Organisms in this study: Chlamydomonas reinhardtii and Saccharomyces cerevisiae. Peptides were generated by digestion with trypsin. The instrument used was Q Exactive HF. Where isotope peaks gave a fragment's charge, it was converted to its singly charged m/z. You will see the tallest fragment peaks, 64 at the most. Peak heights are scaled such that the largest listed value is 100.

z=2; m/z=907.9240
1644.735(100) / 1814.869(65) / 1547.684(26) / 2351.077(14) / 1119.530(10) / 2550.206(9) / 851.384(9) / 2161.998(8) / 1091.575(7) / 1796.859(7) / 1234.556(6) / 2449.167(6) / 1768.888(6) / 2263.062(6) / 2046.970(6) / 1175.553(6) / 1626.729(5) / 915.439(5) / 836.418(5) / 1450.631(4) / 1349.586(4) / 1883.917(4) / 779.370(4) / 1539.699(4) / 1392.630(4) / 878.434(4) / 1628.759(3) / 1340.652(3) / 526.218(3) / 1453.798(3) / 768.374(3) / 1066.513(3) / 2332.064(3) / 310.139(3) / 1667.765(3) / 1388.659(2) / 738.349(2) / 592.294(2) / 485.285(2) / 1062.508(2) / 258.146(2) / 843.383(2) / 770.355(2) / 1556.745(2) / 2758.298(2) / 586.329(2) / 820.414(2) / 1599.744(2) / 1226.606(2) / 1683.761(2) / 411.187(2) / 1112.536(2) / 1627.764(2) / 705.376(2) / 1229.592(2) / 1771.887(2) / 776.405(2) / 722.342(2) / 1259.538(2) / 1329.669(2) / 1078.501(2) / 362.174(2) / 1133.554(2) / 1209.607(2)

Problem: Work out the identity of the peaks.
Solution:
y6 768.374
y7 915.439
y8 1062.508
y9 1119.530
y10 1234.556
y11 1349.586
y12 1450.631
y13 1547.684
y14 1644.735
y15++ 851.384
y14-H2O 1626.729
y15-H2O 1683.761
internal-PPTD 411.187
internal-PPTDD 526.218

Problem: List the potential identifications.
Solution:
- LGPPTDDGFFYEMAVR (confident, 99%)

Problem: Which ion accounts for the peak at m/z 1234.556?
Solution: The peak at m/z 1234.556 is assigned to y10, which represents the last 10 residues (DGFFYEMAVR), charge 1+.

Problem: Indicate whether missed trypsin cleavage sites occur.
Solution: No, none.